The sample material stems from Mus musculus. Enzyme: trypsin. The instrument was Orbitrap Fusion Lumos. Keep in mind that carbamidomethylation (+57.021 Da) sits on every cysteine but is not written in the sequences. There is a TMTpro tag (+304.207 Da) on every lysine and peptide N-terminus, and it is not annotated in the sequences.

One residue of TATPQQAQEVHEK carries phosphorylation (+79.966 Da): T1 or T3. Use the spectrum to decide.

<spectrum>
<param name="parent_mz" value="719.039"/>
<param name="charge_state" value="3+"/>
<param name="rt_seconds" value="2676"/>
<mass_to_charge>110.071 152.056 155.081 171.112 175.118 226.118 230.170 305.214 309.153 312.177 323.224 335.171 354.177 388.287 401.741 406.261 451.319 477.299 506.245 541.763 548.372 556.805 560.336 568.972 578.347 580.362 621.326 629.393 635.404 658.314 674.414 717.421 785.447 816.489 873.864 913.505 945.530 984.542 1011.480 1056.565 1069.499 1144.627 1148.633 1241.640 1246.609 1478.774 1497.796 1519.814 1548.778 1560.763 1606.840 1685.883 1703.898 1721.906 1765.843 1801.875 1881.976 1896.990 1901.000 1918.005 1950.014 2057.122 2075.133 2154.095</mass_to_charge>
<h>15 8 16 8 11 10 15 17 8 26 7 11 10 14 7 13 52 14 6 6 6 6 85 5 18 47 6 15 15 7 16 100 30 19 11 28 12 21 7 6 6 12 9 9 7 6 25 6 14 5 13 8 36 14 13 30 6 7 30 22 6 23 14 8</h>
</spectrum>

The location is T3: TAT(ph)PQQAQEVHEK. Modification at T3 explains b1 at 406.261 and b2 at 477.299; modification at T1 does not.

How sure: 99%
Marked peaks: y1 = 451.32, y2 = 580.36, y3 = 717.42, y4 = 816.49, y5 = 945.53, y7 = 1144.63, y10 = 1497.80, b1 = 406.26, b2 = 477.30, b3 = 658.31, b6 = 1011.48, y6-NH3 = 1056.57, b3-H3PO4 = 560.34, b5-H3PO4 = 785.45, b6-H3PO4 = 913.51, b7-H3PO4 = 984.54, b9-H3PO4 = 1241.64, internal PQ = 226.12, internal PQQ = 354.18, imm H = 110.07, tag ion = 305.21